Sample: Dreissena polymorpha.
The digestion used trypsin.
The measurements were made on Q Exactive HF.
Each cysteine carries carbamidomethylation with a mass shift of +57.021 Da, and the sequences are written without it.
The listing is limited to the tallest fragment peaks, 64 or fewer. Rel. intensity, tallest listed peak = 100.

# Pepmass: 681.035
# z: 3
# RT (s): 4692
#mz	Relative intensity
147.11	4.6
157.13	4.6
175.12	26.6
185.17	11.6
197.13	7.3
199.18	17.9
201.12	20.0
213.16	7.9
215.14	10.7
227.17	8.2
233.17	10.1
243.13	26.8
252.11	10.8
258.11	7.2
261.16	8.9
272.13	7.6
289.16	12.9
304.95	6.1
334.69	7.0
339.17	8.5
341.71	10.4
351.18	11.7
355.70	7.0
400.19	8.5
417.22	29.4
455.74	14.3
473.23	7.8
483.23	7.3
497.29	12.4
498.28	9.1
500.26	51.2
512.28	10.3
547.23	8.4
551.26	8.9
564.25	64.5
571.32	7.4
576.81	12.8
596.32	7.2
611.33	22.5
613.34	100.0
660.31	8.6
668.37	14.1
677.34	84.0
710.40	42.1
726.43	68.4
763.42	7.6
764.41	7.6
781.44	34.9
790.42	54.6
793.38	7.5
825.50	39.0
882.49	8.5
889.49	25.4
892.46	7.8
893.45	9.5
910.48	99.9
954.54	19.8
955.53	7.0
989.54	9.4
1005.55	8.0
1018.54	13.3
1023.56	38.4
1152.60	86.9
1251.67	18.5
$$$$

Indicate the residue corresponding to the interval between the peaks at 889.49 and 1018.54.
A gap of 129.05 fits glutamate (E), residue mass 129.04.

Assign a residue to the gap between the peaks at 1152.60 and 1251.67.
With a residue mass of 99.07, valine (V) matches the gap of 99.07.

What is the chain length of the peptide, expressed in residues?
17 amino acid residues.

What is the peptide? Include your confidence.
FLVHNVAELEVLLM[Oxidation]QNR
Estimated confidence: very strong, 99%

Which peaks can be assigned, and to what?
613.34 y5-CH4SO+
910.48 b8+
1152.60 b10+
677.34 y5+
726.43 y6-CH4SO+
564.25 y4+
790.42 y6+
500.26 y4-CH4SO+
710.40 b6+
825.50 y7-CH4SO+
1023.56 b9+
781.44 b7+
417.22 y3+
243.13 internal-EL
175.12 y1+
889.49 y7+
611.33 b5+
954.54 y8-CH4SO+
1251.67 b11+
199.18 internal-LL-CO
455.74 b8++
1018.54 y8+
289.16 y2+
576.81 b10++
497.29 b4+
351.18 internal-VHN
185.17 internal-LV-CO
252.11 internal-HN
215.14 internal-EL-CO
512.28 b9++
233.17 a2+
893.45 b8-NH3+
261.16 b2+
660.31 y5-NH3+
882.49 a8+
400.19 y3-NH3+
339.17 y5++
547.23 y4-NH3+
227.17 internal-LL
1005.55 b9-H2O+
213.16 internal-LV
892.46 b8-H2O+
272.13 y2-NH3+
764.41 b7-NH3+
763.42 b7-H2O+
355.70 b6++